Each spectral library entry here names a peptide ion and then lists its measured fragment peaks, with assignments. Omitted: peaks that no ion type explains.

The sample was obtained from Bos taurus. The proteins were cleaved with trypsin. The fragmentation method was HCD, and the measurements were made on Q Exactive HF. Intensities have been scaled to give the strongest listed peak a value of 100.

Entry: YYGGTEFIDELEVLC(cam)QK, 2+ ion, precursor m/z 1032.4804
120.081 47 imm F
129.102 32 y1-H2O
136.076 100 imm Y
147.113 39 y1
258.144 36 y2-NH3
299.138 90 a2
327.130 35 b2
435.202 71 y3
548.288 61 y4
647.350 47 y5
776.391 45 y6
889.474 32 y7
1018.519 28 y8
1133.548 85 y9
1246.645 48 y10
1393.690 38 y11
Confidence: 99%

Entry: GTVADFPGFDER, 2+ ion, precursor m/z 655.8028
120.081 15 imm F
131.080 3 a2
141.065 5 b2-H2O
143.117 5 int(VA-CO)
158.093 3 y1-NH3
159.076 10 b2
171.113 8 int(VA)
173.128 6 int(TV-CO)
175.119 18 y1
183.113 3 int(TV-H2O)
187.071 2 int(AD)
201.125 4 int(TV)
240.134 47 b3-H2O
258.145 12 b3
263.104 2 int(DF)
286.141 17 int(VAD)
304.162 47 y2
329.181 3 b4
360.668 9 y6++
417.176 6 int(DFPG)
419.187 3 y3
426.196 4 b5-H2O
434.206 2 y7++
444.207 2 b5
573.268 3 b6-H2O
623.275 11 y5
703.306 7 y6-NH3
720.328 100 y6
850.381 4 y7-NH3
867.399 58 y7
982.424 38 y8
1053.461 41 y9
1152.524 5 y10
Confidence: 99%

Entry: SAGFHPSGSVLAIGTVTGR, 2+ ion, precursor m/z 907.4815
110.071 20 imm H
175.119 7 y1
201.124 2 int(TV)
216.100 4 b3
235.120 5 int(HP)
333.187 2 y3
472.229 25 a5
482.215 5 b5-H2O
500.224 29 b5
590.326 6 y6
657.874 4 y14++
703.406 2 y7
717.394 9 y15-H2O++
726.402 8 y15++
774.453 4 y8
863.963 2 y18++
887.536 5 y9
898.472 6 prec-H2O++
899.438 3 a10
927.441 2 b10
986.602 4 y10
1040.510 2 b11
1073.629 2 y11
1111.554 3 b12
1130.652 5 y12
1217.681 10 y13
1224.621 2 b13
1296.732 3 y14-H2O
1314.733 100 y14
1451.800 6 y15
Confidence: 99%

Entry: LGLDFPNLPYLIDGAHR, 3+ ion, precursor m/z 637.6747
110.071 3 imm H
120.081 8 imm F
143.117 6 a2
171.113 16 b2
175.119 15 y1
211.146 4 int(LP)
212.103 54 int(PN)
261.123 12 int(PY)
284.198 5 b3
286.140 15 int(GLD)
312.176 4 y2
325.186 26 int(PNL)
374.207 7 int(LPY)
399.225 8 b4
433.205 7 int(GLDF)
440.236 48 y4
472.255 3 int(FPNL)
518.300 6 a5
521.277 14 y9++
538.239 3 y5-NH3
546.291 6 b5
555.262 36 y5
577.820 3 y10++
668.345 33 y6
683.368 10 y12++
698.385 3 int(PNLPYL)
740.366 4 b7-NH3
757.387 13 b7
781.429 28 y7
870.465 8 b8
944.492 18 y8
1041.546 100 y9
1154.625 9 y10
1268.674 5 y11
1269.679 5 y11 isotope
1365.723 7 y12
Confidence: 99%

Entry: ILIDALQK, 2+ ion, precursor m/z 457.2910
129.102 23 y1-H2O
130.085 11 y1-NH3
147.113 23 y1
199.181 100 a2
227.175 33 b2
257.163 13 y2-H2O
258.146 20 y2-NH3
275.171 17 y2
300.155 33 int(IDA)
413.241 18 int(LIDA)
459.300 17 y4
574.319 29 y5
687.401 54 y6
800.484 30 y7
Confidence: 99%